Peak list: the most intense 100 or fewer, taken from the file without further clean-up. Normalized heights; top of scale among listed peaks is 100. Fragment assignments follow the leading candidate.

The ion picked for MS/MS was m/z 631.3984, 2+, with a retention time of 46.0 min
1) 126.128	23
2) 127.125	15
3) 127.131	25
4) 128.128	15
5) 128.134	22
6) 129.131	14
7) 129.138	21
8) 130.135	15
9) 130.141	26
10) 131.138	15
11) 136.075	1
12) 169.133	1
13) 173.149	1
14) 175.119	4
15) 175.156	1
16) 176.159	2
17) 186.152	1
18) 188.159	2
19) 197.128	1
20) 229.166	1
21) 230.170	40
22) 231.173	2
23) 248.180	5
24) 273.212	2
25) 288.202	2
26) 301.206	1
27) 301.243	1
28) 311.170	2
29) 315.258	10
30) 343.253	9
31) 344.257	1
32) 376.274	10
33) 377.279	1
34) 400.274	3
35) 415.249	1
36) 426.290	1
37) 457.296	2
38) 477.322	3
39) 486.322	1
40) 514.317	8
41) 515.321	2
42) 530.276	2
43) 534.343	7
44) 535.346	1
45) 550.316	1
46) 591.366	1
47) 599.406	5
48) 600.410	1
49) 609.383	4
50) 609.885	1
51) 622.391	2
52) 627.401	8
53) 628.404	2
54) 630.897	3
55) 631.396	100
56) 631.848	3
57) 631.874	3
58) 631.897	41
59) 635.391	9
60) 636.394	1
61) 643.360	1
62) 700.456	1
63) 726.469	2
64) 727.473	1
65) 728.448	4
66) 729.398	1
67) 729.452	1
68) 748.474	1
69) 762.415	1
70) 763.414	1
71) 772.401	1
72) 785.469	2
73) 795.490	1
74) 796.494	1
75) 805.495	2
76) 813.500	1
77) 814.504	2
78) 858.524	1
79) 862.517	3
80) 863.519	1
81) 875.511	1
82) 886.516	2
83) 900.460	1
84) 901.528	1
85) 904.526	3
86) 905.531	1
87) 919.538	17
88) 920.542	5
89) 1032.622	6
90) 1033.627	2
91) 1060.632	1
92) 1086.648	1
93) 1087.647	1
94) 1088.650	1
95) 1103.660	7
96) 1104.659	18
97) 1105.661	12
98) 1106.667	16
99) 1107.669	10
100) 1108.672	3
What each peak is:
m/z 126.128: tag reporter
m/z 127.125: tag reporter
m/z 127.131: tag reporter
m/z 128.128: tag reporter
m/z 128.134: tag reporter
m/z 129.131: tag reporter
m/z 129.138: tag reporter
m/z 130.135: tag reporter
m/z 130.141: tag reporter
m/z 131.138: tag reporter
m/z 230.170: intact tag
m/z 231.173: intact tag isotope
m/z 315.258: a1
m/z 343.253: b1
m/z 344.257: b1 isotope
m/z 376.274: y1
m/z 377.279: y1 isotope
m/z 400.274: b2
m/z 457.296: b3
m/z 477.322: y2
m/z 486.322: a4
m/z 514.317: b4
m/z 515.321: b4 isotope
m/z 534.343: y3
m/z 535.346: y3 isotope
m/z 599.406: a5
m/z 600.410: a5 isotope
m/z 622.391: prec-H2O 2+
m/z 627.401: b5
m/z 628.404: b5 isotope
m/z 631.396: prec 2+
m/z 631.897: prec 2+ isotope
m/z 635.391: y4
m/z 636.394: y4 isotope
m/z 700.456: a6
m/z 728.448: b6
m/z 729.452: b6 isotope
m/z 748.474: y5
m/z 785.469: b7
m/z 805.495: y6
m/z 858.524: a8
m/z 862.517: y7
m/z 863.519: y7 isotope
m/z 886.516: b8
m/z 901.528: y8-H2O
m/z 919.538: y8
m/z 920.542: y8 isotope
Proposed sequence: [TMT6plex]-IGGGITGTK[TMT6plex] (confident, 99%)
Mods: a TMT 6/10/11-plex tag on the N-terminus and a TMT 6/10/11-plex tag on K9; Elemental formula: C50[13C]8H102N12[15N]2O16; Error: +1.2 ppm; Share of listed intensity explained: 77%; Bonds covered: 8 of 8; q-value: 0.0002; Taxon: Drosophila melanogaster; Order taken from the database: none

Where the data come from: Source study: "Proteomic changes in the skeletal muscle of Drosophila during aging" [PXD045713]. Organism(s): Drosophila melanogaster. Thoraces (50 per sample) homogenised in 8 M urea, LysC/trypsin digestion, TMT 10-plex labelling, pooled, basic pH reverse-phase fractionation, acidic pH C18 nanoLC-MS/MS on Orbitrap Fusion, data-dependent HCD. Recorded for this sample: run type: fraction series; strain: w1118; material: thorax (skeletal muscle), male; mixed conditions: age 1 week and 8 weeks; fraction: 5. Protein digestion was performed with trypsin. Spectra were acquired by HCD fragmentation; the instrument was Orbitrap Fusion.